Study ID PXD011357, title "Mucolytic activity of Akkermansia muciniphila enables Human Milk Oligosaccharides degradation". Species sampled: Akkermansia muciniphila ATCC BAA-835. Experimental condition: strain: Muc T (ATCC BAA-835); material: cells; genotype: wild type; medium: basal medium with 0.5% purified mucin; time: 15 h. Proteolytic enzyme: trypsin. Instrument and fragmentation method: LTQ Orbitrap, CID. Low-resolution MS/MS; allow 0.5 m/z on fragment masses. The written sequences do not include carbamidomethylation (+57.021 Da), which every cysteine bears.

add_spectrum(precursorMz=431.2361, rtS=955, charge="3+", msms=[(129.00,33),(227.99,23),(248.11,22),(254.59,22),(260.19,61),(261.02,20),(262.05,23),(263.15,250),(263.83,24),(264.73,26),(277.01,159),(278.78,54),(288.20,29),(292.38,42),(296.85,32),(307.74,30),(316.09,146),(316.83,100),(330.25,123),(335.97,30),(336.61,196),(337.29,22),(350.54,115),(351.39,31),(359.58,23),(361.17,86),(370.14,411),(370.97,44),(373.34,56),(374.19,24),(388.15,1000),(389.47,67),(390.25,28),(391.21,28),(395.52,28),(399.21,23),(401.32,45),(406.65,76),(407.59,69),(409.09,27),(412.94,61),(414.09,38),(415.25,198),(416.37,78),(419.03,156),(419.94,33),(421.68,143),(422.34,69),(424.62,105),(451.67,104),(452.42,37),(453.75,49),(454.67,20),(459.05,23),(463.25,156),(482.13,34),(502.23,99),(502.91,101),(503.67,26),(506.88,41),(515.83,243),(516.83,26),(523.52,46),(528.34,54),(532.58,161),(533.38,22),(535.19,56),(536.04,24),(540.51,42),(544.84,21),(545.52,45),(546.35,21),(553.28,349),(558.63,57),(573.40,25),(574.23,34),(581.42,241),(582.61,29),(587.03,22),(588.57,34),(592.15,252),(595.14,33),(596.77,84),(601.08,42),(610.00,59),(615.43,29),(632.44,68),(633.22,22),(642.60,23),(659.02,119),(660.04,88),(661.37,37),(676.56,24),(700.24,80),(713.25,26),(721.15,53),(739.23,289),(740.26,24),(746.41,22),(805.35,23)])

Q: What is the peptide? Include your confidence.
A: VKEPVFESQTK (0.99)

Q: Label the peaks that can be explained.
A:
  248.11 y2
  277.01 b5 2+
  350.54 b6 2+
  361.17 y6-H2O 2+
  370.14 y6 2+
  415.25 b7 2+
  463.25 y4
  532.58 y9 2+
  553.28 b5
  592.15 y5
  596.77 y10 2+
  700.24 b6
  739.23 y6
  740.26 y6 isotope